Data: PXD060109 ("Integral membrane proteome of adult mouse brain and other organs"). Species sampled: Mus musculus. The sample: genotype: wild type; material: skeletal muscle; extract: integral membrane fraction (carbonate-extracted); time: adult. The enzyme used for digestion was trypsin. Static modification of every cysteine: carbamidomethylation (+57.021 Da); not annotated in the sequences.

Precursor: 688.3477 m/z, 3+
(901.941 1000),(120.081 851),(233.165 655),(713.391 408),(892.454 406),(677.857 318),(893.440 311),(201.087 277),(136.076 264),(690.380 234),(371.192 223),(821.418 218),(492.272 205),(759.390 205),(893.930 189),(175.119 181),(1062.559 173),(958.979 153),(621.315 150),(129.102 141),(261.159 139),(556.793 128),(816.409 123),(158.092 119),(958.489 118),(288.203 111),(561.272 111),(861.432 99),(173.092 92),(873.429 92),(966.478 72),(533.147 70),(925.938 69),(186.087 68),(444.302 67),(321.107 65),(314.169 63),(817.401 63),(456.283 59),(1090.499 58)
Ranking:
1. FLGNNYLEEGPVGNDIRR, very high
Modified residues: none; Chemical formula: C90H139N27O29; Calculated mass: 2062.0232 Da; Mass error: -0.9 ppm; Explained intensity: 55%; Bond coverage: 11 of 17; Source protein: AMP deaminase 1 (Ampd1, Q3V1D3); Residues: 698-715; Protein's organism: Mus musculus; Measured neutral mass: 2062.021 Da
Ions assigned: 901.941 (y16^2), 120.081 (imm(F)), 233.165 (a2), 677.857 (y12^2), 136.076 (imm(Y)), 492.272 (y9^2), 759.390 (y13^2), 175.119 (y1), 621.315 (y11^2), 261.159 (b2), 556.793 (y10^2), 816.409 (y14^2), 158.092 (y1-NH3), 958.489 (y17^2), 873.429 (y15^2), 444.302 (y3)
Probable second peptide in the scan: AEIGIAMGSGTAVAK (2+, m/z 688.37): 201.087 (b2), 314.169 (b3), 371.192 (b4), 690.380 (y8), 821.418 (y9), 892.454 (y10), 1062.559 (y12)